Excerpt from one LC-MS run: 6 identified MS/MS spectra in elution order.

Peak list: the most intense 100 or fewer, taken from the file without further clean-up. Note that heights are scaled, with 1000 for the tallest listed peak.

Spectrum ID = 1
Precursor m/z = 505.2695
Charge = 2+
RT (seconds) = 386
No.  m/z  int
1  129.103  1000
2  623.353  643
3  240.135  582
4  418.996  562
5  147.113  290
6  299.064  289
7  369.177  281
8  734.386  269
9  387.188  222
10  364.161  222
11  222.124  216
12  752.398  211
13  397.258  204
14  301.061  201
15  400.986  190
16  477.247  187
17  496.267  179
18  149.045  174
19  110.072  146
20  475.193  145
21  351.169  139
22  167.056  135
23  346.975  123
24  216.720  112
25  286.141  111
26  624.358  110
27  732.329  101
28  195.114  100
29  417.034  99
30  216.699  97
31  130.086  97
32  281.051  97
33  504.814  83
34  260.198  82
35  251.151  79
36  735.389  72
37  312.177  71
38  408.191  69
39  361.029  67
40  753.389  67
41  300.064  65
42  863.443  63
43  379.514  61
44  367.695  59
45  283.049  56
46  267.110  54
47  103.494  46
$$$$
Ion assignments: 110.072 imm H, 129.103 y1-H2O, 130.086 y1-NH3, 147.113 y1, 240.135 b2-H2O, 251.151 internal-HI, 260.198 y2, 267.110 internal-EH, 312.177 y5++, 364.161 internal-PEH, 367.695 y6-H2O++, 369.177 b3-H2O, 387.188 b3, 397.258 y3, 477.247 internal-PEHI, 496.267 prec-H2O++, 623.353 y5, 624.358 y5 isotope, 732.329 b6-H2O, 734.386 y6-H2O, 735.389 y6-H2O isotope, 752.398 y6
Call: EKEPEHIK
Probability: 0.85
Also possible: something unlisted - 0.15
Chemical formula: C44H72N12O15
Cleavages seen: 5 of 7

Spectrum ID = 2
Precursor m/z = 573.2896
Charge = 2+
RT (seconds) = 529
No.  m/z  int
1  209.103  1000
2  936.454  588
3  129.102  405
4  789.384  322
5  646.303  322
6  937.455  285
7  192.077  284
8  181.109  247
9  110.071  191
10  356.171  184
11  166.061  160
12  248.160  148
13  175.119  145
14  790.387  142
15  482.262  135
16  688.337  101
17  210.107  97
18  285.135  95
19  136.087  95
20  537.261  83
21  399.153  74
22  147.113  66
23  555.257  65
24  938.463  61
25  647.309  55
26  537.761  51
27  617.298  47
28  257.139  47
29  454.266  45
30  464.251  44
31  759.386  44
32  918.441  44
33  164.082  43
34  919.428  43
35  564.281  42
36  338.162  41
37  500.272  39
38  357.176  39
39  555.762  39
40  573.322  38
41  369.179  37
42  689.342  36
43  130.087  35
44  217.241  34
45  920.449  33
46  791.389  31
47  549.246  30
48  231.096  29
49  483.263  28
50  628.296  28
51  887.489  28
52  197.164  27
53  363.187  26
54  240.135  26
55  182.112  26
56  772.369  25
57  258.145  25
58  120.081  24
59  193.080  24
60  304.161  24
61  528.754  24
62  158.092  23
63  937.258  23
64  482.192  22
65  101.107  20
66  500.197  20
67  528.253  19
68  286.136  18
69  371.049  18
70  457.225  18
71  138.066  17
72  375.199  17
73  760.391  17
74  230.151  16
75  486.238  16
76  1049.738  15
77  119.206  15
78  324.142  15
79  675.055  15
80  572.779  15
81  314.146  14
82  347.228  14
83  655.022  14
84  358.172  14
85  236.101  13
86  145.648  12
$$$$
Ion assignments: 101.107 imm K, 129.102 y1-H2O, 130.087 y1-NH3, 147.113 y1, 230.151 y2-H2O, 231.096 a2, 248.160 y2, 363.187 y3, 369.179 b3-H2O, 482.262 b4-H2O, 483.263 b4-H2O isotope, 500.272 b4, 549.246 y5, 564.281 prec-H2O++, 628.296 y6-H2O, 646.303 y6, 647.309 y6 isotope, 759.386 y7, 760.391 y7 isotope, 887.489 y8
Call: EEKLPADDTK
Probability: 0.95
Chemical formula: C48H80N12O20
Cleavages seen: 7 of 9

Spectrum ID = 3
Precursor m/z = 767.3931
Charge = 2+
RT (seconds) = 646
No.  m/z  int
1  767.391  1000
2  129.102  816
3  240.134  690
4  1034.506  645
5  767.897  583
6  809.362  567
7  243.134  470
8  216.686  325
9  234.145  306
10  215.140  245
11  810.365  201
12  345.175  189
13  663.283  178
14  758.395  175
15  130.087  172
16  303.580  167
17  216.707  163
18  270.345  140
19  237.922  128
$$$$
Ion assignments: 129.102 y1-H2O, 130.087 y1-NH3, 215.140 a2, 234.145 y2, 243.134 b2, 345.175 y3-H2O, 758.395 prec-H2O++, 767.391 prec++, 767.897 prec++ isotope, 809.362 y7, 810.365 y7 isotope, 1034.506 y9
Call: LEEKPKPSFDESK
Probability: 0.90
Chemical formula: C68H108N16O24
Cleavages seen: 4 of 12

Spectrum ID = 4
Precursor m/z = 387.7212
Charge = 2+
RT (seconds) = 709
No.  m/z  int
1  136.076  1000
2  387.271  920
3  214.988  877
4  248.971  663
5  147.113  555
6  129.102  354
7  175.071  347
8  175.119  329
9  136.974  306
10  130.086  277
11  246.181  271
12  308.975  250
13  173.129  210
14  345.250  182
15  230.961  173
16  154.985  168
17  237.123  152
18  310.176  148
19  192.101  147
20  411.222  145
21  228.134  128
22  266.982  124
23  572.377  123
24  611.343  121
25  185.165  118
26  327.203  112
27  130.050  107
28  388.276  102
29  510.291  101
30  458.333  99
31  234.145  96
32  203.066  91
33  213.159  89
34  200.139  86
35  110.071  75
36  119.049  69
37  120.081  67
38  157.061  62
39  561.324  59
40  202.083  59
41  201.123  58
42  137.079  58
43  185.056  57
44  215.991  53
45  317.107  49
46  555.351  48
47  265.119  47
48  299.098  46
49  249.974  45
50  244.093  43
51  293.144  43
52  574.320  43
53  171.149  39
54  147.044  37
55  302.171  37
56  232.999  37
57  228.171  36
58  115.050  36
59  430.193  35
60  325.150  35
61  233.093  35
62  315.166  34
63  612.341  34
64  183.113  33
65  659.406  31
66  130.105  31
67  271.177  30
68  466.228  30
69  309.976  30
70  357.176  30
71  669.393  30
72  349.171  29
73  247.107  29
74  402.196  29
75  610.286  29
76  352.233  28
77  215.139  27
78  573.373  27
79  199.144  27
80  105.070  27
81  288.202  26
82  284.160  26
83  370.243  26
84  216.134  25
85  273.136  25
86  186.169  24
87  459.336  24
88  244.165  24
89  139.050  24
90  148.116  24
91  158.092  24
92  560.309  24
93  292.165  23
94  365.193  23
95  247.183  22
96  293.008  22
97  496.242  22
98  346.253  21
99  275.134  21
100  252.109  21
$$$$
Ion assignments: 129.102 y1-H2O, 130.086 y1-NH3, 130.105 y1-H2O isotope, 147.113 y1, 148.116 y1 isotope, 175.071 a2, 185.056 b2-H2O, 203.066 b2, 228.171 y2-H2O, 246.181 y2, 247.183 y2 isotope, 299.098 b3-H2O, 315.166 internal-SNI, 317.107 b3, 327.203 internal-NIV, 345.250 y3, 346.253 y3 isotope, 402.196 a4, 430.193 b4, 458.333 y4, 459.336 y4 isotope, 555.351 y5-NH3, 572.377 y5, 659.406 y6
Call: DSNIVVK
Probability: 0.95
Chemical formula: C33H59N9O12
Cleavages seen: 6 of 6

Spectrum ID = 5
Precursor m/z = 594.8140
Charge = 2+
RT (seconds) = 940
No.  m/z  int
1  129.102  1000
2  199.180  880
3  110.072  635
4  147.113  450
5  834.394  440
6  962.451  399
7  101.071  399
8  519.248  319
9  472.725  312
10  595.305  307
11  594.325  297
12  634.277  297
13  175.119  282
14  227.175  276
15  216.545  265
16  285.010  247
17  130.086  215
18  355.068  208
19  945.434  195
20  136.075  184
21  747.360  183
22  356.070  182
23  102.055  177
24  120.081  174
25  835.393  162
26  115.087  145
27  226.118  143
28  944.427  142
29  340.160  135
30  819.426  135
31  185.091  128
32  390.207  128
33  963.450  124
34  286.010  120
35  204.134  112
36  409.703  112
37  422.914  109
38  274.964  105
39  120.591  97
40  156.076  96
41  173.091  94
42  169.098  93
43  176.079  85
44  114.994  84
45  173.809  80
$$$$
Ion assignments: 101.071 imm Q, 102.055 imm E, 175.119 y1, 199.180 a2, 227.175 b2, 390.207 y3, 472.725 y8-H2O++, 519.248 y4, 634.277 y5, 747.360 y6, 834.394 y7, 835.393 y7 isotope, 945.434 y8-NH3, 962.451 y8, 963.450 y8 isotope
Call: IIQSLDESQR
Probability: 0.99
Chemical formula: C49H85N15O19
Cleavages seen: 7 of 9

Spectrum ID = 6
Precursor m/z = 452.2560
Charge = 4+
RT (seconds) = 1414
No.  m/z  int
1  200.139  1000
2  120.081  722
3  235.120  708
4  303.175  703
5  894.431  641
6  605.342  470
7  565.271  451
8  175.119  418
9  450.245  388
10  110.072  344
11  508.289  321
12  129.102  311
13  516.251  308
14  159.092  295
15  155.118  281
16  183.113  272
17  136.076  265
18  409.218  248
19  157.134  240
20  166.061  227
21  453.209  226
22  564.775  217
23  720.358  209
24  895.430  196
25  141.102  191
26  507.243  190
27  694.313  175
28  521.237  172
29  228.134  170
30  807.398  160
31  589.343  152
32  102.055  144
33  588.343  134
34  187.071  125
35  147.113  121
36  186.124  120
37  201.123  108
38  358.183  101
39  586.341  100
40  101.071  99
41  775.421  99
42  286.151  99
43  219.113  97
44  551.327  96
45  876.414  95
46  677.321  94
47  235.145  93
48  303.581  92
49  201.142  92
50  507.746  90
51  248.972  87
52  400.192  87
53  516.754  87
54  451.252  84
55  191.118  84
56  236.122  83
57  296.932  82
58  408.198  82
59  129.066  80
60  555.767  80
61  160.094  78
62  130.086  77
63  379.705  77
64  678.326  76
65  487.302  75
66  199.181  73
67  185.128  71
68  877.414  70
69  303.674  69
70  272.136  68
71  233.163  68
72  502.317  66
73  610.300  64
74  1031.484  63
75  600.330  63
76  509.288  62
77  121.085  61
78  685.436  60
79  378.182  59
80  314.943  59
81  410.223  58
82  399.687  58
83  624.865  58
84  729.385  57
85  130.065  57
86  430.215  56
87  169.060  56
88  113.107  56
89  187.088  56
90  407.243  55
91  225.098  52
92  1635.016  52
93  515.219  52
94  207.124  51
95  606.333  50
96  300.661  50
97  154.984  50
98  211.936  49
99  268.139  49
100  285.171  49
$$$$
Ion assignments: 101.071 imm Q, 120.081 imm F, 121.085 imm F isotope, 136.076 imm Y, 175.119 y1, 186.124 b2, 409.218 y3, 410.223 y3 isotope, 487.302 y8++, 508.289 y4, 509.288 y4 isotope, 551.327 y9++, 600.330 b11++, 624.865 y10++
Call: GKGDLSFQRPIVVYAR
Probability: 0.95
Chemical formula: C82H132N24O22
Cleavages seen: 8 of 15

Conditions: The sample was obtained from Anncaliia algerae. The study sought new polar tube proteins of the microsporidian Anncaliia algerae. Polar tubes were purified from germinated spores, and their proteins were extracted in three ways (total extract, SDS extract, and sequential SDS then DTT extract) and identified by LC-MS/MS. Recorded for this sample: material: purified polar tubes from germinated spores; extract: 2.5% SDS extract. The digesting enzyme was trypsin. Run on Q Exactive HF, fragmented with HCD.